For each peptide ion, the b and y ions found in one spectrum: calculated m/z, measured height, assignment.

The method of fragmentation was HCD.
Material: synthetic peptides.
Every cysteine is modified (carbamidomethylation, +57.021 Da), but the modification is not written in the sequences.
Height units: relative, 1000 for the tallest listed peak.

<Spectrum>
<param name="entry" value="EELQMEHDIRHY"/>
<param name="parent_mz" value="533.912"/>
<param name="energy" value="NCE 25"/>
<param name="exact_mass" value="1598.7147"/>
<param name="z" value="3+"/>
<Mz>182.081 259.092 294.666 319.140 352.180 420.709 475.241 485.230 550.751 588.325 614.780 671.322 703.352 709.828 735.843 840.411</Mz>
<relInt>60 140 300 30 20 190 30 280 1000 40 490 520 30 30 50 20</relInt>
<label>"y(1)" "b(2)" "y(4) 2+" "y(2)" "y(5) 2+" "y(6) 2+" "y(3)" "y(7) 2+" "y(8) 2+" "y(4)" "y(9) 2+" "y(10) 2+" "y(5)" "b(11) 2+" "y(11) 2+" "y(6)"</label>
</Spectrum>

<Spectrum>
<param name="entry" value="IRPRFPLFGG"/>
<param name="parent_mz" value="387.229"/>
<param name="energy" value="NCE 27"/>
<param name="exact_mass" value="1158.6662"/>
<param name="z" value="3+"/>
<Mz>133.061 262.177 270.192 280.129 335.711 384.237 440.779 514.314 542.824 880.552</Mz>
<relInt>400 30 30 30 90 70 1000 520 320 20</relInt>
<label>"y(2)" "b(4) 2+" "b(2)" "y(3)" "b(5) 2+" "b(6) 2+" "b(7) 2+" "b(8) 2+" "b(9) 2+" "b(7)"</label>
</Spectrum>

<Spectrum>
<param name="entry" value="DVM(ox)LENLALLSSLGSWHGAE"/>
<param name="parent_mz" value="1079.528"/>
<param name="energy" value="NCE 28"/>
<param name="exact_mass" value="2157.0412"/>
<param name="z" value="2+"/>
<Mz>148.060 215.103 362.138 413.178 475.222 599.257 604.265 686.289 718.308 743.311 831.392 856.395 902.429 943.427 970.483 972.480 1015.513 1030.459 1128.597 1143.543 1215.629 1256.627 1327.664 1440.748 1554.791</Mz>
<relInt>20 40 600 250 230 110 220 200 130 480 620 200 420 390 30 40 340 1000 180 580 60 410 410 60 40</relInt>
<label>"y(1)" "b(2)" "b(3)" "y(4)" "b(4)" "y(5)" "b(5)" "y(6)" "b(6)" "y(7)" "b(7)" "y(8)" "b(8)" "y(9)" "b(18) 2+" "y(18) 2+" "b(9)" "y(10)" "b(10)" "y(11)" "b(11)" "y(12)" "y(13)" "y(14)" "y(15)"</label>
</Spectrum>

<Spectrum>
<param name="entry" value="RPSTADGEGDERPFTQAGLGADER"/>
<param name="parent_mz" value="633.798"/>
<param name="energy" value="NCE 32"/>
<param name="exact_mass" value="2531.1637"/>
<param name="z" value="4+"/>
<Mz>175.119 304.162 330.669 407.688 419.188 442.241 490.226 513.278 547.247 605.947 628.305 636.284 660.331 685.326 717.353 758.345 788.390 808.869 814.369 831.398 859.908 872.898 936.927 986.417</Mz>
<relInt>158 491 53 88 105 35 140 53 1000 35 246 105 175 211 491 228 333 193 140 35 123 368 719 140</relInt>
<label>"y(1)" "y(2)" "y(6) 2+" "b(8) 2+" "y(3)" "b(4)" "y(4)" "b(5)" "y(5)" "b(17) 3+" "b(6)" "b(12) 2+" "y(6)" "b(7)" "y(7)" "b(14) 2+" "y(8)" "b(15) 2+" "b(8)" "y(15) 2+" "y(16) 2+" "b(16) 2+" "b(18) 2+" "b(10)"</label>
</Spectrum>

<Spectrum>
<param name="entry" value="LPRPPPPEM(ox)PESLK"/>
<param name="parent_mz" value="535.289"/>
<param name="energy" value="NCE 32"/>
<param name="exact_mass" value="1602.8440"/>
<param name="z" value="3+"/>
<Mz>147.113 184.126 211.144 232.653 260.197 281.179 287.166 329.705 347.229 367.245 378.232 442.753 464.298 473.731 476.271 516.271 522.258 561.351 573.324 619.310 658.404 697.361 720.360 745.887 849.402 884.499 946.455 1031.534 1043.508</Mz>
<relInt>140 20 60 1000 60 790 100 390 180 220 70 190 460 70 80 20 70 70 900 40 30 140 330 420 180 230 720 30 110</relInt>
<label>"y(1)" "b(3) 2+" "b(2)" "b(4) 2+" "y(2)" "b(5) 2+" "y(5) 2+" "b(6) 2+" "y(3)" "b(3)" "b(7) 2+" "b(8) 2+" "b(4)" "y(8) 2+" "y(4)" "b(9) 2+" "y(9) 2+" "b(5)" "y(5)" "y(11) 2+" "b(6)" "y(12) 2+" "y(6)" "y(13) 2+" "y(7)" "b(8)" "y(8)" "b(9)" "y(9)"</label>
</Spectrum>

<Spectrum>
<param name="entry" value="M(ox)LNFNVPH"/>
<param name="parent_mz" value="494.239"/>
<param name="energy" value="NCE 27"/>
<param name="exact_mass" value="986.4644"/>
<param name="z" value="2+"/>
<Mz>156.077 253.130 261.127 352.198 375.170 420.722 466.241 522.238 613.309 636.281 727.352 735.349 840.436</Mz>
<relInt>170 1000 250 90 90 10 100 30 160 20 330 40 50</relInt>
<label>"y(1)" "y(2)" "b(2)" "y(3)" "b(3)" "y(7) 2+" "y(4)" "b(4)" "y(5)" "b(5)" "y(6)" "b(6)" "y(7)"</label>
</Spectrum>

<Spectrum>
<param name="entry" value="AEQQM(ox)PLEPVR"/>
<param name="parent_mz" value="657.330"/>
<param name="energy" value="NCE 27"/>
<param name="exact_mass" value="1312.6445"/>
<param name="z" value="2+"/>
<Mz>175.119 201.087 274.187 329.146 355.713 371.240 429.231 457.204 493.260 500.283 557.290 604.240 613.367 621.811 710.420 814.376 857.455 943.419 985.514 1113.572</Mz>
<relInt>50 120 10 100 30 510 30 110 40 170 130 210 30 20 1000 30 270 80 190 70</relInt>
<label>"y(1)" "b(2)" "y(2)" "b(3)" "y(6) 2+" "y(3)" "y(7) 2+" "b(4)" "y(8) 2+" "y(4)" "y(9) 2+" "b(5)" "y(5)" "y(10) 2+" "y(6)" "b(7)" "y(7)" "b(8)" "y(8)" "y(9)"</label>
</Spectrum>

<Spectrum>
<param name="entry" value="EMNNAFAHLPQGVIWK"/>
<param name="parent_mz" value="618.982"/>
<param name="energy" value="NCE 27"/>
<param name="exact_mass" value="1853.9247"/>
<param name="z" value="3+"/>
<Mz>147.113 261.090 333.192 375.133 414.242 446.276 458.193 470.784 539.314 545.345 574.832 602.366 648.367 683.885 730.425 740.907 797.928 827.477 863.448 940.561 1077.620 1148.657</Mz>
<relInt>154 138 215 31 308 108 31 31 338 62 477 215 846 600 92 461 846 1000 108 185 62 46</relInt>
<label>"y(1)" "b(2)" "y(2)" "b(3)" "y(7) 2+" "y(3)" "b(8) 2+" "y(8) 2+" "y(9) 2+" "y(4)" "y(10) 2+" "y(5)" "y(11) 2+" "y(12) 2+" "y(6)" "y(13) 2+" "y(14) 2+" "y(7)" "y(15) 2+" "y(8)" "y(9)" "y(10)"</label>
</Spectrum>

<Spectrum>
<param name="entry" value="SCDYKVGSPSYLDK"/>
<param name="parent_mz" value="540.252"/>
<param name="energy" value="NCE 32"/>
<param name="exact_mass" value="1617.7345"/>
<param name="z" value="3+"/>
<Mz>147.113 248.070 262.140 361.690 363.097 375.224 405.206 405.676 526.160 538.287 547.298 625.319 628.830 654.255 686.343 722.372 753.324 766.359 809.404 810.345 866.425 897.377 965.494 1093.589</Mz>
<relInt>310 480 350 700 390 260 110 50 150 300 320 460 240 50 360 1000 60 240 320 140 950 110 690 90</relInt>
<label>"y(1)" "b(2)" "y(2)" "y(6) 2+" "b(3)" "y(3)" "y(7) 2+" "b(7) 2+" "b(4)" "y(4)" "y(10) 2+" "y(5)" "y(11) 2+" "b(5)" "y(12) 2+" "y(6)" "b(6)" "y(13) 2+" "y(7)" "b(7)" "y(8)" "b(8)" "y(9)" "y(10)"</label>
</Spectrum>

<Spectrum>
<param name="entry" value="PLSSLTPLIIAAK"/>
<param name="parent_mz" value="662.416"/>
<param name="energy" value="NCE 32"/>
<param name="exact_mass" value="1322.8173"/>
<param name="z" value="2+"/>
<Mz>147.113 211.144 218.150 289.187 298.176 363.250 385.208 402.271 413.773 498.292 515.355 599.340 628.439 696.393 725.492 809.477 826.540 922.561 939.624 1026.656 1035.645 1113.688 1226.772</Mz>
<relInt>110 970 130 230 410 20 170 290 10 80 110 150 20 10 740 80 500 80 150 230 20 1000 180</relInt>
<label>"y(1)" "b(2)" "y(2)" "y(3)" "b(3)" "y(7) 2+" "b(4)" "y(4)" "y(8) 2+" "b(5)" "y(5)" "b(6)" "y(6)" "b(7)" "y(7)" "b(8)" "y(8)" "b(9)" "y(9)" "y(10)" "b(10)" "y(11)" "y(12)"</label>
</Spectrum>

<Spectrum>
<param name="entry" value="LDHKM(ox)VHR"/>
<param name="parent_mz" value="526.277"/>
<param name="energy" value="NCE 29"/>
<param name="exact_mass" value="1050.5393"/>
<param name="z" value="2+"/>
<Mz>175.119 312.178 343.692 366.177 411.246 412.221 469.735 494.272 558.282 641.308 686.377 740.376 823.436 877.435</Mz>
<relInt>170 80 20 120 60 980 160 1000 170 10 170 30 30 30</relInt>
<label>"y(1)" "y(2)" "y(5) 2+" "b(3)" "y(3)" "y(6) 2+" "y(7) 2+" "b(4)" "y(4)" "b(5)" "y(5)" "b(6)" "y(6)" "b(7)"</label>
</Spectrum>